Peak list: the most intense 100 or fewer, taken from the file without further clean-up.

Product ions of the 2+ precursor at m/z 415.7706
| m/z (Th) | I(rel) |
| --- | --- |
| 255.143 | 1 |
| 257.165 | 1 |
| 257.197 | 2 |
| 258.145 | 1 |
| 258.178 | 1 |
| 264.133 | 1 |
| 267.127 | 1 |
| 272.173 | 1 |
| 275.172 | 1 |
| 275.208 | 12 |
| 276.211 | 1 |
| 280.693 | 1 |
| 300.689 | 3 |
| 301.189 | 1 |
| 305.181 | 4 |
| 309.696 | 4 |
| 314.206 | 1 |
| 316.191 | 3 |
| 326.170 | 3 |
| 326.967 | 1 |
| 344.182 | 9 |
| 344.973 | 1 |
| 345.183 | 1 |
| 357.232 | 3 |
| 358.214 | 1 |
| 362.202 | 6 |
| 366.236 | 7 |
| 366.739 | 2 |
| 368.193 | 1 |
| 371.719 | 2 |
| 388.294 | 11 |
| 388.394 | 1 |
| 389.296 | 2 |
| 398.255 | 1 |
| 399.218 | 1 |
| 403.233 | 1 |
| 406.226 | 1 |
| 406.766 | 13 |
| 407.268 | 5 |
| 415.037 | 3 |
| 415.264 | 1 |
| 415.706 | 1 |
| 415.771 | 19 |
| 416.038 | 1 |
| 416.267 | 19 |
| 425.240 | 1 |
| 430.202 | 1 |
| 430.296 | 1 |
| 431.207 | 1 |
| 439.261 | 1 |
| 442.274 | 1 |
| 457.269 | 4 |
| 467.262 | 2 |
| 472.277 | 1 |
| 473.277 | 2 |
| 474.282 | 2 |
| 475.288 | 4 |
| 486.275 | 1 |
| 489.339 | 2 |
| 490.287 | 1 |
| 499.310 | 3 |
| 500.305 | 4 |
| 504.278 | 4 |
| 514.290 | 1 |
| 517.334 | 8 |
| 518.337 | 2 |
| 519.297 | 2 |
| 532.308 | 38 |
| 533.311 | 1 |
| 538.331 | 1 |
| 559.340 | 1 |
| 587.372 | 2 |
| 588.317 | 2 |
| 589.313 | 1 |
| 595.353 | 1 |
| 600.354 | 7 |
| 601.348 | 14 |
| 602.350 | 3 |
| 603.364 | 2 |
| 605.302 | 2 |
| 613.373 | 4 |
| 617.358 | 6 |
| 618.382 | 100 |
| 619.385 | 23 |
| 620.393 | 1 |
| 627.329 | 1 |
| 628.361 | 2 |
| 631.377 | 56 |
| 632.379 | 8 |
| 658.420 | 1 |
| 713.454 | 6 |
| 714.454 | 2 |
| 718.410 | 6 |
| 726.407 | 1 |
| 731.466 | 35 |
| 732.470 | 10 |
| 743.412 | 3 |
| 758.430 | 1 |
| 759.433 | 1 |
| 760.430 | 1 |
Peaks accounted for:
275.208 y2
388.294 y3
517.334 y4
618.382 y5
309.696 y5 2+
731.466 y6
366.236 y6 2+
314.206 b3
257.197 y2-H2O
258.178 y2-NH3
500.305 y4-NH3
300.689 y5-H2O 2+
713.454 y6-H2O
357.232 y6-H2O 2+
425.240 b4-H2O
406.766 precursor-H2O 2+
415.771 precursor 2+
326.170 internal LTE-H2O
344.182 internal LTE
457.269 internal LTEL
472.277 internal TELK
276.211 y2 isotope
301.189 y5-H2O 2+ isotope
345.183 internal LTE isotope
366.739 y6 2+ isotope
389.296 y3 isotope
407.268 precursor-H2O 2+ isotope
518.337 y4 isotope
619.385 y5 isotope
620.393 y5 2nd isotope
714.454 y6-H2O isotope
732.470 y6 isotope
Best candidate: VLTELKK, probability 0.98
Mods: none | Precursor mass error: -0.8 ppm | Intensity explained: 54% | Bond coverage: 5 of 6 | Protein: Mutual gliding-motility protein MglA (mglA, Q1DB04) | Location: 187-193

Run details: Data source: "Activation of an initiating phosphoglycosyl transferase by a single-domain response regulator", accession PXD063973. Taxonomy: Myxococcus xanthus DK 1622. Conditions of this sample: strain: DK1622 background; material: cells. Protease: trypsin. Mass spectrometer: Orbitrap Exploris 480. Fragmentation method: HCD.